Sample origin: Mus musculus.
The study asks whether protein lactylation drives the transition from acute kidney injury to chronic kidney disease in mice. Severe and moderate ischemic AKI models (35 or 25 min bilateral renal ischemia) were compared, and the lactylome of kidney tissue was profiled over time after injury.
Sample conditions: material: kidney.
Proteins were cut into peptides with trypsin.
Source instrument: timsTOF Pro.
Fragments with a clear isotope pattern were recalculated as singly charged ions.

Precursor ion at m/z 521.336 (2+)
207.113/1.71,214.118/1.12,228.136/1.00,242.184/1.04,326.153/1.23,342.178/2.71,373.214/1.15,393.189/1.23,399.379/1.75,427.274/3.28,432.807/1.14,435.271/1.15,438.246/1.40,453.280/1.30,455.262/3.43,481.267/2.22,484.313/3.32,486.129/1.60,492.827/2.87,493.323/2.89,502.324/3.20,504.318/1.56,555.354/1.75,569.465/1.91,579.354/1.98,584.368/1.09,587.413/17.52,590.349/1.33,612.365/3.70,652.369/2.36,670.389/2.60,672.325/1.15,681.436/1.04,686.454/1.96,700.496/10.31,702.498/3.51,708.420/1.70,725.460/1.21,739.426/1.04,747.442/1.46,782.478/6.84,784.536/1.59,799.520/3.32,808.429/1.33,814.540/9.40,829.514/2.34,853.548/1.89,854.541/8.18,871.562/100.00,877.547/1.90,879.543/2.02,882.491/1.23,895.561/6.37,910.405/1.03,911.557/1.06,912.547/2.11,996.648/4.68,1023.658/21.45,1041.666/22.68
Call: GLGNLK(+86.04)ILK
Probability correct: 85%
Mods: hydroxyisobutyrylation on K6
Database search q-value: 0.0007
Organism: Mus musculus
Neutral mass: 1040.657 Da
Stretches of unproven order: K6-I7
Labelled peaks: 871.562 is y7; 1041.666 is precursor; 587.413 is y4; 700.496 is y5; 814.540 is y6; 854.541 is y7-17; 782.478 is b7; 895.561 is b8; 455.262 is b5; 484.313 is y8-17^2; 492.827 is y8^2; 342.178 is b4; 652.369 is b6-17; 877.547 is b8-18; 555.354 is int. NLK(+86.04)I; 242.184 is y2-18; 228.136 is b3